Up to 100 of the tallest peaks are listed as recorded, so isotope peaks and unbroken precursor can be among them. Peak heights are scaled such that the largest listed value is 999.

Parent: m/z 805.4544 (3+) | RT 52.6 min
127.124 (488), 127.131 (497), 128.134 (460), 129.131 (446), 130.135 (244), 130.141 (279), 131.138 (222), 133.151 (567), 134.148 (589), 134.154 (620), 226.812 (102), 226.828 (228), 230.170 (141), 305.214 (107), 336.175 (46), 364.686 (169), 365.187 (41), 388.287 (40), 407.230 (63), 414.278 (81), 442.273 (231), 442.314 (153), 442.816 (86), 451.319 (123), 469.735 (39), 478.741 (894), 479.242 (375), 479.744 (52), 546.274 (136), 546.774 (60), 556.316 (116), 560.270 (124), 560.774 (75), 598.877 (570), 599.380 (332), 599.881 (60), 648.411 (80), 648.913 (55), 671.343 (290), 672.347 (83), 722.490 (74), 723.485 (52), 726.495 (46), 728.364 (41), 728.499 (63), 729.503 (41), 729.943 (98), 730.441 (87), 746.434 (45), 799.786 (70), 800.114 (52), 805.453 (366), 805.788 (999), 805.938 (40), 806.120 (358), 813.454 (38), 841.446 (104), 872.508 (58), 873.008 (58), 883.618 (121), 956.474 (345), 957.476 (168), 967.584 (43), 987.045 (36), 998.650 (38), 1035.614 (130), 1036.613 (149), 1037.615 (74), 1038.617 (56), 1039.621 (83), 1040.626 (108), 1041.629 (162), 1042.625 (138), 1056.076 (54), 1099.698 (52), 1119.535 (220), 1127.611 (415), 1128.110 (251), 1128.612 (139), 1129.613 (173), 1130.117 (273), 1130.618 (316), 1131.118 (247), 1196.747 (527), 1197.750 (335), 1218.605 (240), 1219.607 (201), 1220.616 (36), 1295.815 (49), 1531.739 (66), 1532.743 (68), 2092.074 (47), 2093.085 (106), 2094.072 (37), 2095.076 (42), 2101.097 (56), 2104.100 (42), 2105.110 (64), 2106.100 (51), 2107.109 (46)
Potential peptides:
1. (tmtpro)-HNDGLDYVPTDK(tmtpro)K(tmtpro) 0.99
Chemical formula: C89[13C]21H175N21[15N]6O32
Theoretical neutral mass: 2413.3423 Da
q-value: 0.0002
Precursor neutral mass: 2413.341 Da
Order taken from the database: none
Ions assigned: tag reporter 127.124; tag reporter 127.131; tag reporter 128.134; tag reporter 129.131; tag reporter 130.135; tag reporter 130.141; tag reporter 131.138; tag reporter 133.151; tag reporter 134.148; tag reporter 134.154; tag ion 305.214; b3^2+ 336.175; b4^2+ 364.686; b4^2+ 13C 365.187; a1 414.278; b1 442.273; y2^2+ 442.314; y2^2+ 13C 442.816; y1 451.319; b6-H2O^2+ 469.735; b6^2+ 478.741; b6^2+ 13C 479.242; b6^2+ 13C2 479.744; b2 556.316; b7^2+ 560.270; b7^2+ 13C 560.774; y5^2+ 598.877; y5^2+ 13C 599.380; y5^2+ 13C2 599.881; y6^2+ 648.411; y6^2+ 13C 648.913; b3 671.343; b3 13C 672.347; b4 728.364; y7^2+ 729.943; y7^2+ 13C 730.441; int(PTDK(tmtpro)) 746.434; parent^3+ 805.453; parent^3+ 13C 805.788; parent^3+ 13C2 806.120; a5 813.454; b5 841.446; y10^2+ 872.508; y10^2+ 13C 873.008; y2 883.618; b6 956.474; b6 13C 957.476; y12^2+ 987.045; y3 998.650; y4 1099.698; b7 1119.535; y5 1196.747; y5 13C 1197.750; b8 1218.605; b8 13C 1219.607; b8 13C2 1220.616; y6 1295.815; b11 1531.739; b11 13C 1532.743

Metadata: Digested with trypsin. Analysis was carried out on Orbitrap Fusion Lumos.